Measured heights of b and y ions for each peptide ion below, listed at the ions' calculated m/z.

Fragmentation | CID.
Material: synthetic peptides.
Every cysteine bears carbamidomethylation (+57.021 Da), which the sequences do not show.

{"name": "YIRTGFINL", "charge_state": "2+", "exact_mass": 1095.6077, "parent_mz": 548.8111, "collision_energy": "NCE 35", "mz_values": [246.145,277.155,296.166,359.229,369.700,426.242,433.256,467.279,483.264,506.297,534.303,563.319,591.325,664.366,738.393,820.468,851.477,933.552,965.520], "intensity_values": [25,7,1,8,1,7,18,1,100,2,2,1,5,13,17,22,64,1,11], "label": ["y2","b2","b5++","y3","b6++","b7++","b3","y8++","b8++","y4","b4","y5","b5","y6","b6","y7","b7","y8","b8"]}

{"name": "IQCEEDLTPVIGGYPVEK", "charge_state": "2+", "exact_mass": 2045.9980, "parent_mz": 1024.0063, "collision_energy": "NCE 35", "mz_values": [375.224,402.181,472.277,481.271,531.223,580.322,635.340,660.266,692.361,694.377,749.383,775.293,823.420,862.467,888.377,961.535,967.464,989.424,1058.588,1159.636,1185.546,1272.720,1355.651,1387.747,1412.673,1516.789,1645.832,1771.857,1805.863,1900.900], "intensity_values": [1,4,16,2,3,1,2,3,3,1,49,9,6,20,16,6,5,45,100,42,10,13,2,8,1,2,1,1,2,2], "label": ["y3","b3","y4","y9++","b4","y11++","y5","b5","y6","y13++","y7","b6","y15++","y8","b7","y9","y17++","b8","y10","y11","b10","y12","b12","y13","b13","y14","y15","b16","y16","b17"]}

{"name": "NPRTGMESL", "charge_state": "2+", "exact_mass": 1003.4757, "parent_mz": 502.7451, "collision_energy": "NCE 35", "mz_values": [212.103,219.134,235.130,329.160,348.177,368.204,393.682,397.197,437.198,445.724,469.252,479.217,526.273,536.238,637.286,657.314,786.356,793.387,873.388,890.440], "intensity_values": [2,37,1,4,9,18,18,1,100,44,11,10,10,4,18,35,68,6,35,2], "label": ["b2","y2","b4++","b6++","y3","b3","b7++","y7++","b8++","y8++","b4","y4","b5","y5","y6","b6","b7","y7","b8","y8"]}

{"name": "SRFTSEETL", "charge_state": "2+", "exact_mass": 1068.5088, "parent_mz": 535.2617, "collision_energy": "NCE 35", "mz_values": [233.150,244.140,354.669,362.192,391.209,419.190,469.714,491.235,492.257,578.267,579.289,679.314,708.331,826.383,837.374,938.421,982.484], "intensity_values": [21,4,1,6,2,3,100,4,11,6,6,1,16,6,41,36,1], "label": ["y2","b2","b6++","y3","b3","b7++","b8++","y4","b4","y5","b5","y6","b6","y7","b7","b8","y8"]}

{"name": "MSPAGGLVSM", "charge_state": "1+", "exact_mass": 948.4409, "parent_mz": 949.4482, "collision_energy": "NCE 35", "mz_values": [316.133,336.159,387.170,444.191,449.243,501.213,506.264,563.286,614.297,634.323,713.365,731.376,800.397,818.408], "intensity_values": [1,1,1,1,1,3,1,4,28,1,83,100,26,3], "label": ["b3","y3","b4","b5","y4","b6","y5","y6","b7","y7","b8","y8","b9","y9"]}

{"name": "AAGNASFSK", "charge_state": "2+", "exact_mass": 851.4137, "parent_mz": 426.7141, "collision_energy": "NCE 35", "mz_values": [143.081,147.113,200.103,234.145,270.145,314.146,327.166,355.677,381.213,385.183,391.196,468.245,472.215,539.282,619.283,653.325,706.315,710.347,781.384], "intensity_values": [17,6,5,7,2,13,4,7,20,8,15,27,2,22,3,11,4,100,6], "label": ["b2","y1","b3","y2","y5++","b4","y6++","y7++","y3","b5","y8++","y4","b6","y5","b7","y6","b8","y7","y8"]}

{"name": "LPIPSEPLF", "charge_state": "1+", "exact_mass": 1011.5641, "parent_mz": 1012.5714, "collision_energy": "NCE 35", "mz_values": [324.228,376.223,421.281,505.266,508.313,592.298,637.356,689.350,734.408,802.435,847.492,899.487], "intensity_values": [3,22,1,3,1,1,49,100,1,11,21,5], "label": ["b3","y3","b4","y4","b5","y5","b6","y6","b7","y7","b8","y8"]}

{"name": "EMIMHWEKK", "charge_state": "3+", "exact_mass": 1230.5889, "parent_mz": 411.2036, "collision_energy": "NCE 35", "mz_values": [138.108,147.113,202.629,261.090,275.208,295.668,364.198,374.174,429.718,479.202,486.260,505.215,543.249,551.780,590.330,642.274,727.389,828.353,858.429,957.396], "intensity_values": [6,3,1,3,4,4,30,2,92,2,100,1,10,3,2,1,1,1,1,1], "label": ["y2++","y1","y3++","b2","y2","y4++","y5++","b3","y6++","b7++","y7++","b4","b8++","y8++","y4","b5","y5","b6","y6","b7"]}

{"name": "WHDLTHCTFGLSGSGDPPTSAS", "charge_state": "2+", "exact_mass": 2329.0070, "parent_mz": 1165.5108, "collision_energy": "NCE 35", "mz_values": [365.167,439.172,462.219,552.257,559.272,653.304,674.299,728.327,731.321,756.838,790.363,800.354,818.353,828.865,875.374,886.378,934.905,950.394,962.406,1033.955,1051.441,1072.471,1075.490,1132.512,1198.510,1255.531,1279.580,1368.615,1455.647,1599.701,1656.722,1677.717,1771.749,1778.765,1891.849], "intensity_values": [1,1,2,1,100,1,2,1,2,1,2,1,2,1,7,2,1,2,8,12,7,1,1,5,7,3,4,14,5,3,2,1,55,1,1], "label": ["y4","b3","y5","b4","y6","b5","y7","b12++","y8","b13++","b6","b14++","y9","b15++","y10","b16++","b17++","b7","y11","b19++","b8","y21++","y12","y13","b9","b10","y14","b11","b12","b14","b15","y17","b16","y18","y19"]}

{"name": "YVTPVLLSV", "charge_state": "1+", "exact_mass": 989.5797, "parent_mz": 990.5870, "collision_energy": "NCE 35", "mz_values": [364.187,431.286,461.239,530.355,560.308,627.408,673.392,728.455,786.476,827.524,873.508], "intensity_values": [1,3,1,1,9,75,34,32,100,1,39], "label": ["b3","y4","b4","y5","b5","y6","b6","y7","b7","y8","b8"]}

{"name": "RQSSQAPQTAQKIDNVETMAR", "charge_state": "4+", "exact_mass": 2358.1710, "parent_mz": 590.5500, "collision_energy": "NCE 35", "mz_values": [175.119,230.119,239.626,246.156,285.167,294.148,304.147,329.667,353.681,372.199,377.197,378.193,410.703,437.897,442.223,459.231,459.238,468.216,475.592,478.244,492.746,492.921,513.934,524.758,528.265,535.607,584.971,587.290,592.294,607.287,634.323,652.835,656.342,658.327,661.668,688.354,692.344,705.348,706.355,712.884,729.027,735.031,738.877,755.379,770.397,802.907,820.398,827.419,851.433,876.953,883.438,886.952,935.425,941.474,950.981,984.486,991.998,1048.509,1055.523,1093.037,1183.581], "intensity_values": [1,1,1,3,5,3,3,22,2,2,6,5,3,2,10,4,4,3,3,25,10,10,5,1,8,1,1,1,1,52,1,13,8,100,14,18,1,2,5,9,3,1,26,1,13,4,5,62,34,19,2,3,3,3,1,1,1,1,1,1,1], "label": ["y1","b4++","y4++","y2","b2","b5++","y5++","b6++","y6++","b3","y3","b7++","y7++","b12+++","b8++","b4","y12+++","y8++","b13+++","y4","b9++","y13+++","b14+++","y9++","b10++","y14+++","b16+++","b5","b11++","y5","y17+++","y11++","b12++","b6","b18+++","y12++","y19+++","b19+++","y6","b13++","b20+++","y20+++","y13++","b7","b14++","y14++","y7","b15++","y15++","b16++","b8","y16++","y8","b17++","y17++","b9","b18++","y9","b10","b20++","b11"]}

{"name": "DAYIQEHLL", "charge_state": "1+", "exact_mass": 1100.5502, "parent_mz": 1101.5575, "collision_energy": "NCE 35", "mz_values": [350.135,382.245,463.219,511.287,591.277,639.346,720.320,752.430,857.379,915.493,970.463,986.531], "intensity_values": [1,6,2,5,1,5,5,4,48,4,100,11], "label": ["b3","y3","b4","y4","b5","y5","b6","y6","b7","y7","b8","y8"]}

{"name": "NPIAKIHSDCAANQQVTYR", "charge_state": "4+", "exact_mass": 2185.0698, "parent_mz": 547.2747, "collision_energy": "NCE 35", "mz_values": [169.595,175.119,212.103,220.119,258.826,269.653,287.836,319.205,325.187,326.179,333.682,338.182,379.522,387.735,396.224,397.711,403.201,426.880,431.251,439.230,454.733,464.894,488.764,490.251,517.232,524.319,525.770,538.298,550.267,568.779,597.625,604.298,616.972,621.304,637.403,639.817,658.999,663.299,666.357,691.350,696.838,706.815,760.867,774.462,775.344,794.416,824.897,861.494,874.431,908.458,924.955,931.452,1050.533,1136.552], "intensity_values": [1,1,1,1,1,4,1,1,7,1,5,7,2,1,3,5,2,6,1,49,3,14,1,2,1,1,2,100,1,5,1,12,7,1,1,32,1,3,18,1,27,2,12,1,1,2,10,1,1,1,1,1,1,1], "label": ["y2++","y1","b2","y3++","b7+++","y4++","b8+++","b6++","b3","b9+++","y5++","y2","b10+++","b7++","b4","y6++","b11+++","b12+++","b8++","y3","y7++","b13+++","b9++","y8++","y13+++","b5","y9++","y4","b15+++","b10++","y15+++","b11++","b17+++","y16+++","b6","b12++","y17+++","y11++","y5","y18+++","b13++","y12++","b14++","b7","y13++","y6","b15++","b8","b16++","y7","b17++","y16++","y9","b10"]}